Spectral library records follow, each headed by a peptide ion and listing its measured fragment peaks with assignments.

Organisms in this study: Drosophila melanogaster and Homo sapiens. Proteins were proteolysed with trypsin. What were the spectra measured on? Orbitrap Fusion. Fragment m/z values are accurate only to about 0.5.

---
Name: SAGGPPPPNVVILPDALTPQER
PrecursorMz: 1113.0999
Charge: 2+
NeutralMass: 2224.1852
mass_to_charge: [129.03,175.09,185.05,212.12,253.18,256.99,352.18,353.03,357.08,370.08,396.18,428.95,437.84,445.81,449.08,466.14,467.12,471.09,505.13,512.04,529.17,558.32,564.26,610.08,630.07,659.53,661.18,688.94,713.36,718.11,726.95,727.66,737.68,741.33,759.36,803.74,814.31,830.33,858.13,871.60,880.02,912.69,928.71,929.34,941.47,958.93,975.83,977.19,977.87,978.60,992.55,1026.31,1027.43,1037.84,1041.42,1046.67,1064.39,1070.40,1086.61,1089.32,1101.91,1139.50,1140.46,1200.59]
i: [9,18,16,15,10,11,14,13,9,13,9,10,9,9,10,13,23,15,12,19,34,13,11,11,16,12,9,10,9,10,9,10,9,13,10,9,25,10,13,18,52,13,67,27,15,9,14,100,45,16,12,55,32,12,9,10,13,10,22,10,10,15,14,9]
label: [null,"y1+",null,null,null,null,null,null,null,"b5+",null,null,null,null,"b6-H2O+",null,"b6+",null,null,null,"y4+",null,"b7+",null,"y5+",null,"b8+",null,null,null,null,null,null,null,null,null,"y7+",null,null,null,"y16++",null,"y17++","y8+",null,null,null,"y18++",null,null,null,"y9+","y9+ isotope",null,null,null,null,null,"b12+",null,null,"y10+",null,null]
Confidence: very strong